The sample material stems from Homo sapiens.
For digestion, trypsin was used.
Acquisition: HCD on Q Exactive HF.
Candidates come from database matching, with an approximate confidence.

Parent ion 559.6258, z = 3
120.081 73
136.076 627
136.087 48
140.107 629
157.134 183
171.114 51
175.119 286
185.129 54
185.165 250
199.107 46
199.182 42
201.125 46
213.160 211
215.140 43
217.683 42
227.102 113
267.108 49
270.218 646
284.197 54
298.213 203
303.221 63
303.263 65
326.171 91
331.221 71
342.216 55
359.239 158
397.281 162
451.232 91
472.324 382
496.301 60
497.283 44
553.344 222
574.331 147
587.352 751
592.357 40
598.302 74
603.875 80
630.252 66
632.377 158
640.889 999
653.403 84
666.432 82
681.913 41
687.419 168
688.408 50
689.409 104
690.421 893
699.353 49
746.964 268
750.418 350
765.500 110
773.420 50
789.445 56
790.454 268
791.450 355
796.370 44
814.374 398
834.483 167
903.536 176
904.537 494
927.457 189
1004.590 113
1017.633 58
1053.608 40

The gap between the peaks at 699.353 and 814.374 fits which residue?
Spacing 115.021 -> aspartate (D), residue mass 115.027.

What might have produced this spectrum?
ALEHFTDLYDIK[Propionyl]R (good)

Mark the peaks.
m/z 120.081: imm(F)
m/z 136.076: imm(Y)
m/z 157.134: a2
m/z 175.119: y1
m/z 185.129: b2
m/z 342.216: y2-NH3
m/z 359.239: y2
m/z 451.232: b4
m/z 472.324: y3
m/z 587.352: y4
m/z 598.302: b5
m/z 699.353: b6
m/z 750.418: y5
m/z 796.370: b7-H2O
m/z 814.374: b7
m/z 927.457: b8

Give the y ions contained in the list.
y1, y2, y3, y4 and y5.